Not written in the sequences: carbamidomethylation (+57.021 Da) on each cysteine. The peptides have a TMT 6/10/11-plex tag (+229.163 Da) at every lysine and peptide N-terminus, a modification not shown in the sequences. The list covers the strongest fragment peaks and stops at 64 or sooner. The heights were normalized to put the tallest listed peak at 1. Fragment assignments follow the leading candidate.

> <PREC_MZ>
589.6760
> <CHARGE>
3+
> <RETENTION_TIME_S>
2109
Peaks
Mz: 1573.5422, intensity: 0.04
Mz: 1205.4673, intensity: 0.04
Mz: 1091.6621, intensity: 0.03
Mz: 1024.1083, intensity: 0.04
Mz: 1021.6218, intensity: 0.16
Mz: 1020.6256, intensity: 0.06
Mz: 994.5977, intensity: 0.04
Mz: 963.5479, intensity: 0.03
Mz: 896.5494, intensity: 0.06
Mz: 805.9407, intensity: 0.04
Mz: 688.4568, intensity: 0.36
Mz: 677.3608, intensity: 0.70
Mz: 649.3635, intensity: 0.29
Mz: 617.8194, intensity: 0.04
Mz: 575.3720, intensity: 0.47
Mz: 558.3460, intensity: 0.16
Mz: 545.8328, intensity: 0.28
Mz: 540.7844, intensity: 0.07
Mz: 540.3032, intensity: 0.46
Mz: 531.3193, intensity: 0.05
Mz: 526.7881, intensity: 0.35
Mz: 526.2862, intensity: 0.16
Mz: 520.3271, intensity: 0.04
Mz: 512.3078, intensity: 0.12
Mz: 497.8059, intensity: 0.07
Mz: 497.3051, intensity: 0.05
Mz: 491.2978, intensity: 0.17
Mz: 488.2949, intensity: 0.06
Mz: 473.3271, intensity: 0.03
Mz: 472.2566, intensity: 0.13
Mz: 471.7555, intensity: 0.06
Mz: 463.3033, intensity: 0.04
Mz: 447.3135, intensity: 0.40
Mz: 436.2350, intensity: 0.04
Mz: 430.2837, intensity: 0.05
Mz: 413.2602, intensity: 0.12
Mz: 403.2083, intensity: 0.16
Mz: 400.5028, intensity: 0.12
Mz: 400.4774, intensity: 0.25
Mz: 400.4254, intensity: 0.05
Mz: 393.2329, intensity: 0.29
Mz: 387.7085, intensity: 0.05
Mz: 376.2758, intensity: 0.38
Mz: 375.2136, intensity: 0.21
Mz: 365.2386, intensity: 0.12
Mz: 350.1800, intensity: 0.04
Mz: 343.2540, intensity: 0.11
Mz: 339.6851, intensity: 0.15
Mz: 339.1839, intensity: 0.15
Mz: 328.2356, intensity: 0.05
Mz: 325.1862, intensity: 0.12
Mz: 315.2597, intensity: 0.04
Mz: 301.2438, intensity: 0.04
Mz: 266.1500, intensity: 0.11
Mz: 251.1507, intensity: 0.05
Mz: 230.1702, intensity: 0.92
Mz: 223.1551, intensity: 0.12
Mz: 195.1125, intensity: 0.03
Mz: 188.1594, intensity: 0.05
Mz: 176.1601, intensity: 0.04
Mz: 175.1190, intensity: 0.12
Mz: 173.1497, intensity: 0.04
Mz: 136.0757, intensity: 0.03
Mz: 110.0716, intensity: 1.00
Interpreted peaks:
mz,ion
376.2758,y1
447.3135,y2
575.3720,y3
688.4568,y4
413.2602,y5^2+
896.5494,y6
497.3051,y7^2+
545.8328,y8^2+
393.2329,b1
540.3032,b2
677.3608,b3
339.1839,b3^2+
387.7085,b4^2+
436.2350,b5^2+
471.7555,b6^2+
430.2837,y2-NH3
558.3460,y3-NH3
365.2386,a1
512.3078,a2
649.3635,a3
195.1125,int PP
223.1551,int HL-CO
251.1507,int HL
266.1500,int PPA
403.2083,int HPPA
110.0716,imm(H)
136.0757,imm(Y)
230.1702,whole tag
497.8059,y7^2+ iso1
Candidates:
- YFHPPAHLQAK [0.99]
PTMs: only the fixed ones; Molecular formula: C79[13C]8H129N19[15N]2O18; Calculated monoisotopic mass: 1766.0034 Da; Backbone bonds with an ion: 10 of 10; Neutral mass: 1766.006 Da

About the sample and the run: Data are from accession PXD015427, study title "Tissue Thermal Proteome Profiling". Sample origin: Rattus norvegicus. Heated tissue or blood lysates processed with modified SP3, trypsin digestion, TMT10 labelling; shotgun LC-MS/MS on Q Exactive and Orbitrap Fusion Lumos. Cleaved with trypsin. Fragmentation technique: HCD.